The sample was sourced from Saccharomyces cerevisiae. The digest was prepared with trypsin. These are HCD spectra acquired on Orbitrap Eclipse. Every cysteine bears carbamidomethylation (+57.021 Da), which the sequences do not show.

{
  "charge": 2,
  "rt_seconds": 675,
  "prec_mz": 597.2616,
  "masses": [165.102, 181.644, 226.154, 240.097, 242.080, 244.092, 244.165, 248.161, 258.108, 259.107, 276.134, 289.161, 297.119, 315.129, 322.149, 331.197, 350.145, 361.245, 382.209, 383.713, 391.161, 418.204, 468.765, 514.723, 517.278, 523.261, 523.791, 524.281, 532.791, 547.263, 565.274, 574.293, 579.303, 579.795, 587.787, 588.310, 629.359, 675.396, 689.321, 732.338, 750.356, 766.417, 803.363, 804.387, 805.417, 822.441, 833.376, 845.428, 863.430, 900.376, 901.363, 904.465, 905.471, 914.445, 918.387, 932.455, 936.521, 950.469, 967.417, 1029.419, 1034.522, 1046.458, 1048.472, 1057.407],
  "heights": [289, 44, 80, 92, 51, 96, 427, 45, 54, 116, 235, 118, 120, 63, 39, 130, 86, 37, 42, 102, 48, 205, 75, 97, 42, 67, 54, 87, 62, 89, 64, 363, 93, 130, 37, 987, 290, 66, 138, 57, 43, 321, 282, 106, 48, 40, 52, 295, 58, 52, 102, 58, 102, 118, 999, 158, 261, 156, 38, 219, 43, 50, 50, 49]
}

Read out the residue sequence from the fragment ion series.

Converting the precursor at m/z 597.2616 (2+) to neutral mass gives 1192.509 Da.

With water plus a proton (19.018) as the starting point, the y ladder from the C-terminus reads:
y2 289.161: +270.143 = perhaps N + R (order unknown)
y3 418.204: +129.043 = E
y4 517.278: +99.074 = V
y5 574.293: +57.015 = G
y6 689.321: +115.028 = D
y7 803.363: +114.042 = N
y8 918.387: +115.024 = D
y9 1046.458: +128.071 = Q
Gap from the last y ion to MH+: 147.06 = F

b-ion series, N-terminus onward, starting at 1.007 (a proton):
b2 276.134: +275.127 = perhaps F + Q, or K + M(+15.99) (order unknown)
b3 391.161: +115.027 = D

Reading, N- to C-terminus: FQDNDGVE<gap 270.143> (unresolved stretches are given as masses).

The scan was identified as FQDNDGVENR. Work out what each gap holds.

NR accounts for the 270.143 gap (calc. 270.144).
Total: 1192.511 Da calculated, 1192.509 Da from the precursor.

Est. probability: 99%
Marked peaks: 259.107 -> b2-NH3 | 276.134 -> b2 | 289.161 -> y2 | 391.161 -> b3 | 418.204 -> y3 | 514.723 -> y9-H2O++ | 517.278 -> y4 | 574.293 -> y5 | 689.321 -> y6 | 803.363 -> y7 | 900.376 -> y8-H2O | 901.363 -> y8-NH3 | 918.387 -> y8 | 1029.419 -> y9-NH3 | 1046.458 -> y9